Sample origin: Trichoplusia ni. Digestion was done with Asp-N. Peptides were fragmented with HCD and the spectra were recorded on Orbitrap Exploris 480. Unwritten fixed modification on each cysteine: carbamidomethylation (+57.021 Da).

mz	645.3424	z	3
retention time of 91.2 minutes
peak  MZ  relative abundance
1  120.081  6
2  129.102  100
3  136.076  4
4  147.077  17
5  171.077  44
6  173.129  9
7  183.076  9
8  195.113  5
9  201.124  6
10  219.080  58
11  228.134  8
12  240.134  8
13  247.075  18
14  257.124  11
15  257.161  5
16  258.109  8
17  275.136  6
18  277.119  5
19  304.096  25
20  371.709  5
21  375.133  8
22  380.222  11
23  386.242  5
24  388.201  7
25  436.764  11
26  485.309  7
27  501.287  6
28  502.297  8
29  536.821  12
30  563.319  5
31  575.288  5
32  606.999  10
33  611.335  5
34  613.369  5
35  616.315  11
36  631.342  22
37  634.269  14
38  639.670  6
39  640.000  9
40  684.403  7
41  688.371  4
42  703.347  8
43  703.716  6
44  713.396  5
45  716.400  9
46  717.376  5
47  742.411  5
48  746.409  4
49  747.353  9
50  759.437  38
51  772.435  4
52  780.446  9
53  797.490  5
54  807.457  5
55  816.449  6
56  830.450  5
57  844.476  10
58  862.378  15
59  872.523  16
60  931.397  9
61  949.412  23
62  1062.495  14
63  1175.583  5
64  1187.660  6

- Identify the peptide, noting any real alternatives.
  DMGAKMIDSLLKEKVQAG
Certainty: 99%

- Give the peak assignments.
  219.080 a2, 759.437 y7, 304.096 b3, 949.412 b9, 631.342 y6, 247.075 b2, 147.077 y2, 872.523 y8, 862.378 b8, 1062.495 b10, 634.269 b6, 536.821 y10++, 257.124 y3-H2O, 380.222 y7++, 436.764 y8++, 844.476 y16++, 606.999 y17+++, 747.353 b7, 640.000 precursor-NH3+++ isotope, 173.129 int SL-CO, 780.446 y14++, 931.397 b9-H2O, 716.400 y13++, 502.297 y5, 258.109 y3-NH3, 375.133 b4, 228.134 int VQ, 388.201 int MGAK, 485.309 int KEKV, 201.124 int SL, 639.670 precursor-NH3+++, 275.136 y3, 1187.660 y11, 742.411 y7-NH3, 830.450 b15++, 1175.583 b11, 563.319 y16+++, 371.709 y7-NH3++, 386.242 int KEK, 807.457 y15-NH3++, 257.161 int GAK